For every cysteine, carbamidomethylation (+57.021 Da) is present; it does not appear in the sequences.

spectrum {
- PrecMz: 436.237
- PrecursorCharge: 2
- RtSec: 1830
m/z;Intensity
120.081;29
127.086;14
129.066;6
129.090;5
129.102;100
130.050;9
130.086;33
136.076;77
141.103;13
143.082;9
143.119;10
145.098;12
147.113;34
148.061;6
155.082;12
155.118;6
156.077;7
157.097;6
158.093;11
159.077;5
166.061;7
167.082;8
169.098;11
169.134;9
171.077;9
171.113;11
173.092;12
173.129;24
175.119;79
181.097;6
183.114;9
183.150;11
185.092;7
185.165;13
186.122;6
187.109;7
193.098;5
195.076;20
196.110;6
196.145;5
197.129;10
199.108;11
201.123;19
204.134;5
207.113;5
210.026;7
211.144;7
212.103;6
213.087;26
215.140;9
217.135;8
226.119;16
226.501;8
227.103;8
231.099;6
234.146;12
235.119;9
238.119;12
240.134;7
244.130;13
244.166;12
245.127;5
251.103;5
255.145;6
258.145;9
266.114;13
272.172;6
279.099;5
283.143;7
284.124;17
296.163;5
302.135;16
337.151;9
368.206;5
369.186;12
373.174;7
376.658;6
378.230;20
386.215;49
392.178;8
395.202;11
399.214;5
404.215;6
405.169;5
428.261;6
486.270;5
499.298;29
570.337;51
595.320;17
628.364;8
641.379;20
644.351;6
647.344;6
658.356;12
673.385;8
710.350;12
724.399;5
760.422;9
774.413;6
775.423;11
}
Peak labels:
- 175.119: y1
- 386.215: y3
- 499.298: y4
- 570.337: y5
- 641.379: y6
- 130.050: b1
- 231.099: b2
- 302.135: b3
- 373.174: b4
- 158.093: y1-17
- 368.206: y3-18
- 369.186: y3-17
- 213.087: b2-18
- 284.124: b3-18
- 226.119: internal-TAA-18
- 244.130: internal-TAA
Candidates, best first:
1. [Acetyl]-STAALPNR (confident)
PTMs: acetylation on the N-terminus
Elemental formula: C36H62N12O13
Monoisotopic mass: 870.4559 Da
Explained intensity: 27%
Bonds covered: 6 of 7
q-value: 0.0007
Observed mass: 870.459 Da

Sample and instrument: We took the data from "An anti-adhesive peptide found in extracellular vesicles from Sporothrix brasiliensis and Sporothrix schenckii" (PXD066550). Sample: Sporothrix sp. The protease here was trypsin. Instrument and fragmentation method: Orbitrap Exploris 480, HCD.